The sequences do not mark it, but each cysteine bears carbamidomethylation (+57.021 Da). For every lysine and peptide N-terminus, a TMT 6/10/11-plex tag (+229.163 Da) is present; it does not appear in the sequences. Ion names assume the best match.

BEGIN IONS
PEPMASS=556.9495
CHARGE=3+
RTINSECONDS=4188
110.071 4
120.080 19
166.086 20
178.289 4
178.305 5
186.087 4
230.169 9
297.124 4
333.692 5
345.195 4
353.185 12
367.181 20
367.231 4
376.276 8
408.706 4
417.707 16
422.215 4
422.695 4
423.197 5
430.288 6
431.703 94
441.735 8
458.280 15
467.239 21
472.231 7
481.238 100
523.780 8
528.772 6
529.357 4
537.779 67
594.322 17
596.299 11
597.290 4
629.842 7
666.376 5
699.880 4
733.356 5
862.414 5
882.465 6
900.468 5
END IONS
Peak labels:
166.086 y1
297.124 y2
596.299 b3
733.356 b4
367.181 b4^2
431.703 b5^2
481.238 b6^2
537.779 b7^2
594.322 b8^2
629.842 b9^2
422.695 b5-18^2
472.231 b6-18^2
528.772 b7-18^2
186.087 internal AN
110.071 H immonium
120.080 F immonium
230.169 tag ion
Best candidate: NHDHEVLLANMF [confident]
PTMs: only the fixed ones; Backbone bonds with an ion: 9 of 11; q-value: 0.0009; Protein match: Complex I assembly factor ACAD9, mitochondrial (Acad9, Q8JZN5); Residues whose order the peaks leave open: N1-D3

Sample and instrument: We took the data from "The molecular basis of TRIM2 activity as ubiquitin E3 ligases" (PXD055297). Organisms in this study: Homo sapiens and Mus musculus. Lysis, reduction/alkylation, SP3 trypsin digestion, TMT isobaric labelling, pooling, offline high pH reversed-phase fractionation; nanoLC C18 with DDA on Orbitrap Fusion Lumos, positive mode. Experimental condition: method: TMT isobaric labelling, high pH reversed-phase fractionation, nanoLC-MS/MS DDA; fraction: fraction 10. Proteins were digested with trypsin. Fragmentation = HCD.